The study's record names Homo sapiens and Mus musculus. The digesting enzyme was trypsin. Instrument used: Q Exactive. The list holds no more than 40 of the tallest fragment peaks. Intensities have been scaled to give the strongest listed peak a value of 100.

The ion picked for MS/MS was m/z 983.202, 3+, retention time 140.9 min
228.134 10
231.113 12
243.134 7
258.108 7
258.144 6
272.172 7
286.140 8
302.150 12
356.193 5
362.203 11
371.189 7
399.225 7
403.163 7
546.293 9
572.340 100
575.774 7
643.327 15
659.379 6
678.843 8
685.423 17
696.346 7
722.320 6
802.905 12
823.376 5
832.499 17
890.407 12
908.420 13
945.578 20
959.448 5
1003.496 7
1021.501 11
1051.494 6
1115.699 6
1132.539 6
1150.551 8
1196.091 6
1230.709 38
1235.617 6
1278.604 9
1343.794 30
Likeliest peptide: FTAPSM[Oxidation]ASVLEQLNVIN[Deamidated]GILFIPLSQK 98%
Mods: oxidation on M6 and deamidation on N17 | Molecular formula: C135H219N31O40S | Calculated monoisotopic mass: 2946.5776 Da | Intensity explained: 77% | Bond coverage: 12 of 26 | Protein match: Clustered mitochondria protein homolog (CLUH, O75153) | Location: 1225-1251 | Precursor neutral mass: 2946.584 Da | Order taken from the database: F1-A7, S8-V9, L13-V15, N17-I19, P23-L24, S25-K27
Peak annotations: {"y3 +SQK": 362.203, "y5 +PL": 572.340, "y6 +I": 685.423, "y7 +F": 832.499, "y8 +L": 945.578, "y11 +N[Deamidated]GI": 1230.709, "y12 +I": 1343.794, "b7": 722.320, "b9 +SV": 908.420, "b10 +L": 1021.501, "b11 +E": 1150.551, "b12 +Q": 1278.604, "y2-NH3": 258.144, "b2-H2O": 231.113, "b3-H2O": 302.150, "b9-H2O": 890.407, "b10-H2O": 1003.496, "b11-H2O": 1132.539, "internal LN": 228.134, "internal LE": 243.134, "internal EQ": 258.108, "internal IN[Deamidated]G": 286.140, "internal QLN": 356.193, "internal IN[Deamidated]GI": 399.225, "internal APSM[Oxidation]": 403.163}